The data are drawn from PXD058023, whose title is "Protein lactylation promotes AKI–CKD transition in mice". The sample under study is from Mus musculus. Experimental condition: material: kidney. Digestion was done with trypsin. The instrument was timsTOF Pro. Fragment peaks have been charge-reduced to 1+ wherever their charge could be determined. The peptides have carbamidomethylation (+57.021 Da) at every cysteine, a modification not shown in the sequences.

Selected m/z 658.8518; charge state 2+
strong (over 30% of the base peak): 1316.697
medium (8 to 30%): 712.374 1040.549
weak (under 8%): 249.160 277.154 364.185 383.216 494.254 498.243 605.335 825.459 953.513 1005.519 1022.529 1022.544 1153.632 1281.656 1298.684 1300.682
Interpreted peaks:
1316.697: p
1040.549: y8
712.374: y5
825.459: y6
953.513: y7
1153.632: y9
498.243: y4
277.154: b2
364.185: b3
249.160: a2
1022.544: y8-H2O
605.335: b5
494.254: b8-H2O++
383.216: y3
1005.519: b8
Best candidate: YLSQLK[hydroxyisobutyryl]DAHR - 90%
Modified residues: hydroxyisobutyrylation on K6
Elemental formula: C58H93N17O18
Calculated mass: 1315.6884 Da
Intensity explained: 93%
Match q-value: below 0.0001
Organism: Mus musculus
Measured neutral mass: 1315.689 Da
Residues whose order the peaks leave open: H9-R10